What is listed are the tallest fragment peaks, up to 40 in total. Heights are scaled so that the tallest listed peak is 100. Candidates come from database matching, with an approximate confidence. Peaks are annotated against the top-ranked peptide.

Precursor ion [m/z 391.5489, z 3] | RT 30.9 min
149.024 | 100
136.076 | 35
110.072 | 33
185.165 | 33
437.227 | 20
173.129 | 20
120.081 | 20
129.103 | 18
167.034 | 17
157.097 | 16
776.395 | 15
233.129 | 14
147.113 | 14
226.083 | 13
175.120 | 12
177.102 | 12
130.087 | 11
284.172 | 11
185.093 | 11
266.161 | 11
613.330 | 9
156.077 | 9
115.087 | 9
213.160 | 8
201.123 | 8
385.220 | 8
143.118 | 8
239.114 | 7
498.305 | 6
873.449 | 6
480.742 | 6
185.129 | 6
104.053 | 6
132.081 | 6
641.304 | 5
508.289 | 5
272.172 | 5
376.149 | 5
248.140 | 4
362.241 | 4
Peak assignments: immonium H at 110.072; y1-H2O at 129.103; y1-NH3 at 130.087; immonium Y at 136.076; y1 at 147.113; a2 at 185.165; b2 at 213.160; y2-H2O at 266.161; y2 at 284.172; internal PYD at 376.149; y3 at 385.220; y7++ at 437.227; y8++ at 480.742; y4 at 498.305; y5 at 613.330; y6 at 776.395; y7 at 873.449
Interpretation: VLSPYDLTHK
Confidence: 99%
Modifications: none
Molecular formula: C54H85N13O16
Calculated mass: 1171.6237 Da
Intensity explained: 44%
Bond coverage: 8 of 9
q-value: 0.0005
Organism: Homo sapiens
Neutral mass: 1171.625 Da
Order not shown by the fragments: V1-L2

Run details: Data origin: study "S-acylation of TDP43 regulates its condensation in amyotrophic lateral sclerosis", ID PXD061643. Sample organism: Homo sapiens. Experimental condition: strain: SH-SY5Y; material: cells; genotype: TurboID-TDP43 wild type; extract: streptavidin pull-down. Peptides were produced with trypsin as the protease. Instrument and fragmentation method: Q Exactive, HCD.